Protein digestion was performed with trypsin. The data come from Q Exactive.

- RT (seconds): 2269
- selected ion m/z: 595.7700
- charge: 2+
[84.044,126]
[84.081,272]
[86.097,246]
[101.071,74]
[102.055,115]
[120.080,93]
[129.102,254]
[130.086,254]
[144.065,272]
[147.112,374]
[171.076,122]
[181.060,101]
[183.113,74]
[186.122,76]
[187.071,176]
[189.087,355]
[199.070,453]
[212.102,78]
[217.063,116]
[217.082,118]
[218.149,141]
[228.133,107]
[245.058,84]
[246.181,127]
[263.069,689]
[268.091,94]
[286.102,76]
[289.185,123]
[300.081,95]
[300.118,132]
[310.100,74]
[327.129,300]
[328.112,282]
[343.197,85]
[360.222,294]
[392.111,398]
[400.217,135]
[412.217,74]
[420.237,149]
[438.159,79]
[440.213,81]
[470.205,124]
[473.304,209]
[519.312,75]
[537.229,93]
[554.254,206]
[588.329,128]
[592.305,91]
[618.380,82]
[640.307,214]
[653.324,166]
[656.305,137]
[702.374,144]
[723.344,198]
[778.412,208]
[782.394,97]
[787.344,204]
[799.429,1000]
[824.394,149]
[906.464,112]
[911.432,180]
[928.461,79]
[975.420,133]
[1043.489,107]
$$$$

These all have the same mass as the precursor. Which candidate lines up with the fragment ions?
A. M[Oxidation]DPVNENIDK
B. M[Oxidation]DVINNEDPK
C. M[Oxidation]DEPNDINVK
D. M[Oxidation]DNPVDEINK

Pick C, M[Oxidation]DEPNDINVK.

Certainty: confident
What each peak is: 147.112 y1; 246.181 y2; 360.222 y3; 473.304 y4; 588.329 y5; 702.374 y6; 799.429 y7; 400.217 y7++; 928.461 y8; 1043.489 y9; 263.069 b2; 392.111 b3; 129.102 y1-H2O; 130.086 y1-NH3; 343.197 y3-NH3; 782.394 y7-NH3; 911.432 y8-NH3; 199.070 b2-CH4SO; 245.058 b2-H2O; 328.112 b3-CH4SO; 212.102 internal-PN; 228.133 internal-IN; 327.129 internal-PND; 440.213 internal-PNDI; 554.254 internal-PNDIN; 653.324 internal-PNDINV; 84.044 imm(E-H2O); 84.081 imm(K-NH3); 86.097 imm(L/I); 102.055 imm(E)